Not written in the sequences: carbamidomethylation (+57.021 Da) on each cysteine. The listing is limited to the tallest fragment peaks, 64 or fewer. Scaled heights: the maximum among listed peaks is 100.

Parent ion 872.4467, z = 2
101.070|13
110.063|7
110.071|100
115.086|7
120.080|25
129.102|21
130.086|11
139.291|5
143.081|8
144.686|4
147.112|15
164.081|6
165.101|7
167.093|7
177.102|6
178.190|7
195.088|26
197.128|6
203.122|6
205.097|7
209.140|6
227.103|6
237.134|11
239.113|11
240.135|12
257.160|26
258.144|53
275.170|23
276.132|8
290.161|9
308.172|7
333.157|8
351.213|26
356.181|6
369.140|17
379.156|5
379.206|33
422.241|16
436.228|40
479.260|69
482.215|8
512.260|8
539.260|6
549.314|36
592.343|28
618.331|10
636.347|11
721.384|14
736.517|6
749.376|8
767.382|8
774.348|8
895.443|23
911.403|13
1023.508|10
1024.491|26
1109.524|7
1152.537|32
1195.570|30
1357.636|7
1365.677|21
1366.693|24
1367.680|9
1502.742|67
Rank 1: AAVHGLSMQQEIGFQK (high)
Mods: none
Chemical formula: C76H122N22O23S
Mass error: +0.8 ppm
Observed mass: 1742.879 Da
Ion assignments: immonium Q = 101.070; immonium H = 110.071; a2 = 115.086; immonium F = 120.080; y1-H2O = 129.102; y1-NH3 = 130.086; b2 = 143.081; y1 = 147.112; internal HG-CO = 167.093; internal GF-CO = 177.102; internal HG = 195.088; internal GF = 205.097; internal VH-CO = 209.140; internal VH = 237.134; y2-H2O = 257.160; y2-NH3 = 258.144; y2 = 275.170; internal FQ = 276.132; internal AVH = 308.172; internal GFQ = 333.157; a4 = 351.213; b4 = 379.206; y3 = 422.241; b5 = 436.228; y4 = 479.260; b10++ = 512.260; b6 = 549.314; y5 = 592.343; b7-H2O = 618.331; b7 = 636.347; y6 = 721.384; b8-H2O = 749.376; b8 = 767.382; b9 = 895.443; b10 = 1023.508; b11 = 1152.537; y10 = 1195.570; y12 = 1365.677; y13 = 1502.742

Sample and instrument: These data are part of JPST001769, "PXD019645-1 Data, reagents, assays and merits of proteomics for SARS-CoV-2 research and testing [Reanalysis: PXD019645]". Cleavage enzyme: trypsin. Which instrument? Orbitrap Fusion Lumos.